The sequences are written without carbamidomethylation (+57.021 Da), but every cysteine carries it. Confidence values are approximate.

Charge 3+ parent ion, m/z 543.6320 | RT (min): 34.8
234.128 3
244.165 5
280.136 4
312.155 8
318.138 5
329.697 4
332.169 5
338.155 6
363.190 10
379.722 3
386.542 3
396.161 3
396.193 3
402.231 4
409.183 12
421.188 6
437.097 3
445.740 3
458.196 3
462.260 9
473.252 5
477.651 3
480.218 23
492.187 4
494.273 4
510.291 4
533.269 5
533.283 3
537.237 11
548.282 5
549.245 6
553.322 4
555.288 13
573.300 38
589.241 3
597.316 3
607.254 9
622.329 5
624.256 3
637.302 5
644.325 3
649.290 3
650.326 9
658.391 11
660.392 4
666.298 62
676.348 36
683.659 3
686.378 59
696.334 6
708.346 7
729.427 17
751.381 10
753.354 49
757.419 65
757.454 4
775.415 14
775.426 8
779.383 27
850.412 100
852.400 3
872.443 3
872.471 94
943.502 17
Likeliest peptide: SRLDTLAPVDVVSEK
Confidence: 99%
PTMs: none
Precursor error: -2.4 ppm
Matched intensity: 45%
Bonds covered: 7 of 14
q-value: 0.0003
Species: Caulobacter vibrioides
Observed mass: 1627.874 Da
Interpreted peaks: 312.155 -> internal-PVD, 363.190 -> y3, 462.260 -> y4, 510.291 -> internal-PVDVV, 555.288 -> b5-H2O, 573.300 -> b5, 658.391 -> a6, 676.348 -> y6, 686.378 -> b6, 729.427 -> a7, 757.419 -> b7, 775.415 -> y7, 872.471 -> y8, 943.502 -> y9
Another precursor seems to contribute: AAHEAWLPGYMSAPK/3 at m/z 543.60, with 244.165 -> y2, 402.231 -> y4, 409.183 -> b4, 480.218 -> b5, 666.298 -> b6, 696.334 -> y6, 753.354 -> y7, 779.383 -> b7, 850.412 -> y8

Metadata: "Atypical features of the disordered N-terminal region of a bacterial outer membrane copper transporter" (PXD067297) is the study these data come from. Material from Caulobacter vibrioides NA1000 was analysed. The sample: strain: NA1000; medium: PYE. Protein cleavage by trypsin. Spectrometer: timsTOF Pro.